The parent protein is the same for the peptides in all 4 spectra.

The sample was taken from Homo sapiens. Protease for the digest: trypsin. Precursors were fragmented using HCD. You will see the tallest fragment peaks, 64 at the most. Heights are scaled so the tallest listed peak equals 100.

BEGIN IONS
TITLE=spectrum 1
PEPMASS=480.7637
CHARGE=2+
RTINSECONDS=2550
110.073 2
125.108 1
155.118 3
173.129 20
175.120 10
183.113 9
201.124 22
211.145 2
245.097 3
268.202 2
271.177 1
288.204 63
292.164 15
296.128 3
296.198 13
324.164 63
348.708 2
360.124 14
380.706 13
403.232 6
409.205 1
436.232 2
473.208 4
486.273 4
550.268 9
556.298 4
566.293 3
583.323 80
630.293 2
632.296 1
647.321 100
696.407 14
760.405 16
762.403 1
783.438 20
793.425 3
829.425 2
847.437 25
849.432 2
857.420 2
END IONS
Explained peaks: y1 175.120, y2 288.204, y3 403.232, y4 550.268, y5 647.321, y5 2+ 324.164, y6 760.405, y6 2+ 380.706, y7 847.437, b2 201.124, y2-NH3 271.177, y5-CH4SO 583.323, y5-NH3 630.293, y5-CH4SO 2+ 292.164, y6-CH4SO 696.407, y6-CH4SO 2+ 348.708, y7-CH4SO 783.438, y7-H2O 829.425, b2-H2O 183.113, b3-H2O 296.198, a2 173.129, internal LP 211.145, internal PM(+15.99) 245.097, internal PM(+15.99)D 360.124, internal LPM(+15.99)D 473.208
Best match: LSLPM(+15.99)DIR, probability 99%

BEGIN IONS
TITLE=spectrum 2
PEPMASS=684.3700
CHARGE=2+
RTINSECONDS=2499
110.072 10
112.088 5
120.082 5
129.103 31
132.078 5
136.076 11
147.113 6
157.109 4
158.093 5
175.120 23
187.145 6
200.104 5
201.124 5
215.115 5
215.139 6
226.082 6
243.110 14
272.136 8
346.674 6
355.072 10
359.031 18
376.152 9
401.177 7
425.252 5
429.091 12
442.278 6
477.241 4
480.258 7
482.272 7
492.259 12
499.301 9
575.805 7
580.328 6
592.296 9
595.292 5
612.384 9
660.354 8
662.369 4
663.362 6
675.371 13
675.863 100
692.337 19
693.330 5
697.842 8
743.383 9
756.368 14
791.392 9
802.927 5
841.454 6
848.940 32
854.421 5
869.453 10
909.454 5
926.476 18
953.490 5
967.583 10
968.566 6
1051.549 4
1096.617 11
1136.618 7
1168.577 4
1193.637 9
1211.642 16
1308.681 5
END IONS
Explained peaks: y1 175.120, y4 442.278, y5 499.301, y6 612.384, y9 967.583, y10 1096.617, y11 1211.642, b2 272.136, b3 401.177, b6 756.368, b7 869.453, b8 926.476, b10 1136.618, b11 1193.637, y1-H2O 157.109, y1-NH3 158.093, y2-NH3 215.115, y4-NH3 425.252, y5-NH3 482.272, b8-NH3 909.454, a7 841.454, precursor-H2O 2+ 675.371, precursor-NH3 2+ 675.863, R-NH3 immonium 112.088
Best match: RN(+0.98)ENLQLGPLGR, probability 90%

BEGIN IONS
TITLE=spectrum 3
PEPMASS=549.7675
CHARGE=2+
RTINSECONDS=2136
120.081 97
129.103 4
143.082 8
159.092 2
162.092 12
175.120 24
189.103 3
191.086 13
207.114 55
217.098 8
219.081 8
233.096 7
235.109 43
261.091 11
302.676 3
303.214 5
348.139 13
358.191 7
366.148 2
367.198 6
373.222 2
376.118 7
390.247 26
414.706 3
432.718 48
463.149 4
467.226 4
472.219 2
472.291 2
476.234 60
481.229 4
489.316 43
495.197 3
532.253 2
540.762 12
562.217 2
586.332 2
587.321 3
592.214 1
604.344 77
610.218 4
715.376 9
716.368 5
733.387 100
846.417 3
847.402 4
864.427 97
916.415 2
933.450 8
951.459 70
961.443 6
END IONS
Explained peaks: y1 175.120, y2 303.214, y3 390.247, y4 489.316, y5 604.344, y5 2+ 302.676, y6 733.387, y6 2+ 367.198, y7 864.427, y7 2+ 432.718, y8 951.459, y8 2+ 476.234, b2 235.109, b3 366.148, b4 495.197, b5 610.218, y3-NH3 373.222, y4-NH3 472.291, y5-H2O 586.332, y5-NH3 587.321, y6-H2O 715.376, y6-H2O 2+ 358.191, y7-H2O 846.417, y7-NH3 847.402, y8-H2O 933.450, y8-H2O 2+ 467.226, b2-H2O 217.098, b3-H2O 348.139, b5-H2O 592.214, a2 207.114, precursor-H2O 2+ 540.762, internal SM-CO 191.086, internal SM 219.081, internal ME-CO 233.096, internal ME 261.091, internal MED 376.118, internal SMED 463.149, F immonium 120.081
Best match: FSMEDVSKR, probability 99%

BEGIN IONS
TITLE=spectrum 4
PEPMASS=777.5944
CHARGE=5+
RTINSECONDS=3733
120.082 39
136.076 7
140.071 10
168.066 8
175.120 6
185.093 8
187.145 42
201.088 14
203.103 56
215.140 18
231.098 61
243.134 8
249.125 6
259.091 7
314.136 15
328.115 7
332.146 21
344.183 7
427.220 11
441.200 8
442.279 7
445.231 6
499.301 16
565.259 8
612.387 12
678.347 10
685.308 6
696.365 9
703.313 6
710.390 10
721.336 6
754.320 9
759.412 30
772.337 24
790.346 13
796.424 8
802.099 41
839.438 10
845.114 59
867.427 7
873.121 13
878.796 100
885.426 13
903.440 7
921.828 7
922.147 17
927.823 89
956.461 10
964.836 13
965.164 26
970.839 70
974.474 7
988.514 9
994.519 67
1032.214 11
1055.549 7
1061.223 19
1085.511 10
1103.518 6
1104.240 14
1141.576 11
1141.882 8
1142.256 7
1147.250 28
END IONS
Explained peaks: y1 175.120, y4 442.279, y5 499.301, y6 612.387, y18 3+ 710.390, y19 3+ 759.412, y20 3+ 802.099, y21 3+ 845.114, y22 3+ 878.796, y23 3+ 927.823, y24 3+ 970.839, y25 3+ 994.519, y26 3+ 1032.214, y27 3+ 1061.223, y28 3+ 1104.240, y29 3+ 1147.250, b2 231.098, b3 332.146, b4 445.231, b6 703.313, b7 790.346, b8 903.440, b9 974.474, b10 1103.518, b3-H2O 314.136, b4-H2O 427.220, b6-H2O 685.308, b7-H2O 772.337, b8-H2O 885.426, b9-H2O 956.461, b10-H2O 1085.511, a2 203.103, internal TI-CO 187.145, internal AE 201.088, internal TI 215.140, internal IE 243.134, internal FT 249.125, internal ETI 344.183, F immonium 120.082
Best match: TETIEESLAEFTEQFNQLHNRRNENLQLGPLGR, probability 99%

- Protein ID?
  Cyclin-dependent kinase 18 (CDK18, Q07002).

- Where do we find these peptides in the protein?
  TETIEESLAEFTEQFNQLHNRRNENLQLGPLGR (20-52), RNENLQLGPLGR (41-52), FSMEDVSKR (88-96), LSLPMDIR (97-104).

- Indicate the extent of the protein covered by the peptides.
  50 of the 474 residues, or 11%.